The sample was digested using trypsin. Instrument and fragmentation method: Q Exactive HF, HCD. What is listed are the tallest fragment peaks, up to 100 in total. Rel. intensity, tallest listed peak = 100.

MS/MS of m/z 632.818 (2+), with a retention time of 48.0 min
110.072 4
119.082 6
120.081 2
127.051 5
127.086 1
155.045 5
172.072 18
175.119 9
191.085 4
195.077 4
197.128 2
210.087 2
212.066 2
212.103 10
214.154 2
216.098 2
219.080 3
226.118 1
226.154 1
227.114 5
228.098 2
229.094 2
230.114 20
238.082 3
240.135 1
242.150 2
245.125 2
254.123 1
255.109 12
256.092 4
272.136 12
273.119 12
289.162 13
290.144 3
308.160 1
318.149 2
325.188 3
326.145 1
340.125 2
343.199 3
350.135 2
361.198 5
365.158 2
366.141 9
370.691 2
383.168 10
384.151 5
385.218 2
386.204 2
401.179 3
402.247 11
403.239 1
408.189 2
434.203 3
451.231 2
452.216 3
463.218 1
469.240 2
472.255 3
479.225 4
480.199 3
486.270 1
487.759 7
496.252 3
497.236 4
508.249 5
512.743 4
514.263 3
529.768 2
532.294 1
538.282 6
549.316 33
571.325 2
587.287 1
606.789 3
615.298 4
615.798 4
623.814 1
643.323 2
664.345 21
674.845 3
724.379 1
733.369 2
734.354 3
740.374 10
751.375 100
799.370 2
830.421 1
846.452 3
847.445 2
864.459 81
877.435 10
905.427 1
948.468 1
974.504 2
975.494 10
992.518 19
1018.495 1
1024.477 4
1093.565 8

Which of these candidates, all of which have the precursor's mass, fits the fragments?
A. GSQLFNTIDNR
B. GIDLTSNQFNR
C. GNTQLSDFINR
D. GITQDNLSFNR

Chosen: C (GNTQLSDFINR). The matched b and y ions number 5 for A, 2 for B, 13 for C and 3 for D.

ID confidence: high, 99%
Identified fragments: immonium F 120.081 | b2-NH3 155.045 | b2 172.072 | y1 175.119 | internal TQ-H2O 212.103 | internal QL-CO 214.154 | internal NT 216.098 | internal TQ 230.114 | internal QL 242.150 | a3 245.125 | b3-H2O 255.109 | b3-NH3 256.092 | y2-NH3 272.136 | b3 273.119 | y2 289.162 | internal TQL-H2O 325.188 | internal TQL 343.199 | internal SDF 350.135 | b4-H2O 383.168 | b4-NH3 384.151 | y3-NH3 385.218 | b4 401.179 | y3 402.247 | internal LSDF 463.218 | a5 486.270 | y8-H2O++ 487.759 | b5-H2O 496.252 | b5-NH3 497.236 | b5 514.263 | y4-NH3 532.294 | y9-H2O++ 538.282 | y4 549.316 | precursor-H2O++ 623.814 | y5 664.345 | y6-H2O 733.369 | y6-NH3 734.354 | y6 751.375 | y7-H2O 846.452 | y7 864.459 | y8-H2O 974.504 | y8-NH3 975.494 | y8 992.518 | y9 1093.565